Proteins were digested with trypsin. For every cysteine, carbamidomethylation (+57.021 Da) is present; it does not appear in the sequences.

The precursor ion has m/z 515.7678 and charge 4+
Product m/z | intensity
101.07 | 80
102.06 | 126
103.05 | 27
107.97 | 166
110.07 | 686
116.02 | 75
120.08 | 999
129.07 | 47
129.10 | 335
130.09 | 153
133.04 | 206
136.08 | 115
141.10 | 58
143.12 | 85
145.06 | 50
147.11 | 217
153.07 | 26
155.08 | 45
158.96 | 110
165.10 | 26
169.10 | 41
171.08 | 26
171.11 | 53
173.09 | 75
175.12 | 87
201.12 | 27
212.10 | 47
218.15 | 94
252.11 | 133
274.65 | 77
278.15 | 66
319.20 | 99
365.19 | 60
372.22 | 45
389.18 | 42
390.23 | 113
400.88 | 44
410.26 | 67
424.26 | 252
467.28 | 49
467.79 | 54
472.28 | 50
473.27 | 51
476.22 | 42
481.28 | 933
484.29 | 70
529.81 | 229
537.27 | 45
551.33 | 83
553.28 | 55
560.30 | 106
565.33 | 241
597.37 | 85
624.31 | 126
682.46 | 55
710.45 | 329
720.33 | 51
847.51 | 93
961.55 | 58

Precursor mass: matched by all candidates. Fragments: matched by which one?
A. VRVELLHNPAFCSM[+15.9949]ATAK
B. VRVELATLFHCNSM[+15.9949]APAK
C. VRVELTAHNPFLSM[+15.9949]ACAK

Option A: VRVELLHNPAFCSM[+15.9949]ATAK.

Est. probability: 99%
Labelled peaks: 147.11 -> y1; 218.15 -> y2; 319.20 -> y3; 390.23 -> y4; 537.27 -> y5; 484.29 -> b4; 597.37 -> b5; 710.45 -> b6; 847.51 -> b7; 424.26 -> b7²⁺; 961.55 -> b8; 481.28 -> b8²⁺; 529.81 -> b9²⁺; 565.33 -> b10²⁺; 129.10 -> y1-H2O; 130.09 -> y1-NH3; 201.12 -> y2-NH3; 372.22 -> y4-H2O; 473.27 -> y5-CH4SO; 560.30 -> y6-CH4SO; 720.33 -> y7-CH4SO; 120.08 -> b2-NH3²⁺; 472.28 -> b8-H2O²⁺; 682.46 -> a6; 141.10 -> int. PA-CO; 155.08 -> int. AT-H2O; 169.10 -> int. PA; 173.09 -> int. AT; 212.10 -> int. NP; 252.11 -> int. HN; 365.19 -> int. LHN; 102.06 -> E immonium; 110.07 -> H immonium; 133.04 -> C(cam) immonium